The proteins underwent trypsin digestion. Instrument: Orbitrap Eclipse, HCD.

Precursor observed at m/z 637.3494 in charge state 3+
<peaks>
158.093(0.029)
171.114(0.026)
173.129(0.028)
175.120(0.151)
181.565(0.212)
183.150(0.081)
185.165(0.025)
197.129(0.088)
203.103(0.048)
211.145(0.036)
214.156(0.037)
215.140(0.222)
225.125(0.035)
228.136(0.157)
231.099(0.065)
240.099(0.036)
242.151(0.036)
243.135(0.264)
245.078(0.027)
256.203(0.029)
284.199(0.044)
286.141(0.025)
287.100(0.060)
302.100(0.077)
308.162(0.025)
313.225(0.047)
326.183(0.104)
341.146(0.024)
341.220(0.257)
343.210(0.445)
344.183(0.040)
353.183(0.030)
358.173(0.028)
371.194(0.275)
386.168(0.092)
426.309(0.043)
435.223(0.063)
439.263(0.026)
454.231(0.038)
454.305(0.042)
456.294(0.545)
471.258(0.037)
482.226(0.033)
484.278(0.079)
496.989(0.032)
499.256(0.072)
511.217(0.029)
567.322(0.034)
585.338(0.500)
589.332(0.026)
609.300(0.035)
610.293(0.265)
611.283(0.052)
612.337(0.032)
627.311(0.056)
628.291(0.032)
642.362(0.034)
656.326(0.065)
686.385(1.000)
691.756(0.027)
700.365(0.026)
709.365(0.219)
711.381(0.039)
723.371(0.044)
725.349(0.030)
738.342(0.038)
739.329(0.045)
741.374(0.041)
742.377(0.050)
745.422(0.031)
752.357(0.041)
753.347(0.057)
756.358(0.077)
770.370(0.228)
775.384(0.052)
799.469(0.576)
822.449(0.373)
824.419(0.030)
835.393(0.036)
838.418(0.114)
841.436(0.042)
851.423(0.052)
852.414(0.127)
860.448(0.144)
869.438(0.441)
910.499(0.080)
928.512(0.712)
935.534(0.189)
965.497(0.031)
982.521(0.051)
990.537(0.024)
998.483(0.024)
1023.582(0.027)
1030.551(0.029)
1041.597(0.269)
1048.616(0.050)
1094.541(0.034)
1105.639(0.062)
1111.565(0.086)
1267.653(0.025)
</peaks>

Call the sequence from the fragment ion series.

For the precursor at m/z 637.3494 in charge state 3+, the neutral mass is 1909.026 Da.

y series, C-terminal end first, starting from the mass of water plus a proton (19.018):
y1 175.120: +156.102 = R
y3 343.210: +168.090 = possibly A + P
y4 456.294: +113.084 = L/I
y5 585.338: +129.044 = E
y6 686.385: +101.047 = T
y7 799.469: +113.084 = L/I
y8 928.512: +129.043 = E
y9 1041.597: +113.085 = L/I
End of the y ladder to MH+: 868.44 = unidentified residues

We read the b series from the N-terminus, starting from a proton (1.007):
b2 243.135: +242.128 = possibly E + L/I, or K + N
b3 371.194: +128.059 = Q
b4 484.278: +113.084 = L/I
b6 656.326: +172.048 = possibly D + G
b7 770.370: +114.044 = N
b8 869.438: +99.068 = V
b9 982.521: +113.083 = L/I
b10 1111.565: +129.044 = E

Sequence with mass gaps: {242.128}QL{172.048}NVLELTEL{168.090}R. Any L could be I.

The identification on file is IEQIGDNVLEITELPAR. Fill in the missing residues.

IE accounts for the 242.128 gap (calc. 242.127).
GD accounts for the 172.048 gap (calc. 172.048).
PA accounts for the 168.090 gap (calc. 168.090).
Its calculated mass is 1909.016 Da, and the precursor gives 1909.026.

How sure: 99%
Interpreted peaks: 158.093 [y(1)-NH3], 171.114 [internal IG], 175.120 [y(1)], 183.150 [internal LP-CO], 203.103 [internal TE-CO], 211.145 [internal LP], 214.156 [internal QI-CO], 215.140 [a(2)], 225.125 [b(2)-H2O], 231.099 [internal TE], 242.151 [internal QI], 243.135 [b(2)], 286.141 [internal IGD], 287.100 [internal GDN], 326.183 [y(3)-NH3], 343.210 [y(3)], 344.183 [internal EIT], 353.183 [b(3)-H2O], 371.194 [b(3)], 386.168 [internal GDNV], 439.263 [y(4)-NH3], 456.294 [y(4)], 484.278 [b(4)], 567.322 [y(5)-H2O], 585.338 [y(5)], 656.326 [b(6)], 686.385 [y(6)], 742.377 [a(7)], 752.357 [b(7)-H2O], 753.347 [b(7)-NH3], 770.370 [b(7)], 799.469 [y(7)], 851.423 [b(8)-H2O], 852.414 [b(8)-NH3], 869.438 [b(8)], 910.499 [y(8)-H2O], 928.512 [y(8)], 965.497 [b(9)-NH3], 982.521 [b(9)], 1023.582 [y(9)-H2O], 1041.597 [y(9)], 1094.541 [b(10)-NH3], 1111.565 [b(10)]